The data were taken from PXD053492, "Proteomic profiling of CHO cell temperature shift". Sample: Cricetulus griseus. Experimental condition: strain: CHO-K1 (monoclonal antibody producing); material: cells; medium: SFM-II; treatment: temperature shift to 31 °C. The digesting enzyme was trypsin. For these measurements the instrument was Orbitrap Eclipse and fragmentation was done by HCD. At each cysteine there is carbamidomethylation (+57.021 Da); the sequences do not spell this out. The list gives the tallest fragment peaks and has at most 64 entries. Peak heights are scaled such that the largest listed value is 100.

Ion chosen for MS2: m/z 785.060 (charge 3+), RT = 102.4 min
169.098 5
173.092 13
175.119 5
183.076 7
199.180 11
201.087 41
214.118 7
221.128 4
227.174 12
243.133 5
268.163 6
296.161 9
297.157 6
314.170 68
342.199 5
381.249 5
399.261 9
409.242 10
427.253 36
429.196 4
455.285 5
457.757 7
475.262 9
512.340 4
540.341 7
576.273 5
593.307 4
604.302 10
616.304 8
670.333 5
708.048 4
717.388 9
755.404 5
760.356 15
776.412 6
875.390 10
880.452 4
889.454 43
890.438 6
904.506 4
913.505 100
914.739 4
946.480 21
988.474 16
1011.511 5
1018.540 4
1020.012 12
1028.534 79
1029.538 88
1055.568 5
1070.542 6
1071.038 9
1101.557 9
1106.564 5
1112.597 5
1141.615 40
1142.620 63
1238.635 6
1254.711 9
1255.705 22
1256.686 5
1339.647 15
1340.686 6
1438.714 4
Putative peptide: AAATFNPELVTHILDGSPENTR - 0.99
PTMs: none
Elemental formula: C102H161N29O35
Matched intensity: 23%
Organism: Cricetulus griseus
Observed mass: 2352.158 Da
Residues the ladder does not order: P7-E8, G16-S17, P18-T21
Identified fragments: {"175.119": "y1", "616.304": "y5", "760.356": "y7", "875.390": "y8", "988.474": "y9", "1101.557": "y10", "1238.635": "y11", "1339.647": "y12", "670.333": "y12(2+)", "1438.714": "y13", "776.412": "y14(2+)", "889.454": "y16(2+)", "946.480": "y17(2+)", "1020.012": "y18(2+)", "1070.542": "y19(2+)", "214.118": "b3", "576.273": "b6", "429.196": "y8-H2O(2+)", "880.452": "y16-H2O(2+)", "1011.511": "y18-NH3(2+)", "297.157": "b4-H2O", "342.199": "int ELV", "1071.038": "y19(2+)+i"}